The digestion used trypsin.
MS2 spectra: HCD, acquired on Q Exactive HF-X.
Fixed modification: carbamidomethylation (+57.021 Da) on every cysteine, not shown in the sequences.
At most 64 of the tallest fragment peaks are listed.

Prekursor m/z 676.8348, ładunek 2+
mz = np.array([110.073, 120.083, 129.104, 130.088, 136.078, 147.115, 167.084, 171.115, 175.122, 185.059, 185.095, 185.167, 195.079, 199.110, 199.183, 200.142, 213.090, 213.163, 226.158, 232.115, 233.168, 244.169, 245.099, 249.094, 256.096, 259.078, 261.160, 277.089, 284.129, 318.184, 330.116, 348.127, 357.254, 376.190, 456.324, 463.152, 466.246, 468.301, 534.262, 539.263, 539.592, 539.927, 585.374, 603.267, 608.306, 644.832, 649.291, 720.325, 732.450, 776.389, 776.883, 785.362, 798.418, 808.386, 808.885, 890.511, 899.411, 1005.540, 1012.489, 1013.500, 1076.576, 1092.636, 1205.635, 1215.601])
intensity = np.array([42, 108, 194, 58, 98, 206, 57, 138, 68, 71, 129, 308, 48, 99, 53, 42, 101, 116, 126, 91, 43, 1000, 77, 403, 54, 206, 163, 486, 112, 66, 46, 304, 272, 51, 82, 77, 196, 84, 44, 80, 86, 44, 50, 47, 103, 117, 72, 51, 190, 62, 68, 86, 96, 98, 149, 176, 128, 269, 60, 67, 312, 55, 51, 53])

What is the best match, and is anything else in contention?
1. M[+15.9949]EADGTFEVLPK: 0.99

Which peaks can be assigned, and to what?
120.083 = imm(F), 129.104 = y1-H2O, 130.088 = y1-NH3, 147.115 = y1, 213.090 = b2-CH4SO, 226.158 = y2-H2O, 244.169 = y2, 249.094 = a2, 259.078 = b2-H2O, 277.089 = b2, 284.129 = b3-CH4SO, 330.116 = b3-H2O, 348.127 = b3, 357.254 = y3, 456.324 = y4, 463.152 = b4, 585.374 = y5, 644.832 = precursor-CH4SO++, 890.511 = y8, 1005.540 = y9, 1076.576 = y10
Probably co-isolated: VLPTPM[+15.9949]MNIINGGSHADNK, charge 3, m/z 675.68; its peaks: 213.163 = b2, 261.160 = y2, 376.190 = y3, 785.362 = y8, 899.411 = y9, 1012.489 = y10